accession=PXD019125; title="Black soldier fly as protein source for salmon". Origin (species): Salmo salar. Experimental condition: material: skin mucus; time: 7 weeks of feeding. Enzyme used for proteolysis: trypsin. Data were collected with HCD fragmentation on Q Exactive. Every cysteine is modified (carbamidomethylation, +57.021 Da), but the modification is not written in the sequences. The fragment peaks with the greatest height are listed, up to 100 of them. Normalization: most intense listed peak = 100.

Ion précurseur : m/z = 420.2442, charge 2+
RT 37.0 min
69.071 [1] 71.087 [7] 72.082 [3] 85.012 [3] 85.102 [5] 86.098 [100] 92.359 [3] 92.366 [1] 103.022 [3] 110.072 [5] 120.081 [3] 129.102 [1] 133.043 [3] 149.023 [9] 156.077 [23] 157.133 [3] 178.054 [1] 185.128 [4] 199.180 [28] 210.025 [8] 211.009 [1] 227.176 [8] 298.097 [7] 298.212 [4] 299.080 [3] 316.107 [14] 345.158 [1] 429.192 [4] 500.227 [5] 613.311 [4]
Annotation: 86.098 -> L/I immonium, 110.072 -> H immonium, 133.043 -> C(cam) immonium, 156.077 -> y1, 157.133 -> int LA-CO, 185.128 -> int LA, 199.180 -> a2, 227.176 -> b2, 298.097 -> y2-H2O, 298.212 -> int LLA, 316.107 -> y2, 345.158 -> int AIC, 429.192 -> y3, 500.227 -> y4, 613.311 -> y5
Candidate sequences: {"LLLAICH": "99%"}
Mods: only the fixed ones
Formula: C38H66N10O9S
Calculated monoisotopic mass: 838.4735 Da
Error: +0.4 ppm
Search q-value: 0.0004
Neutral mass: 838.474 Da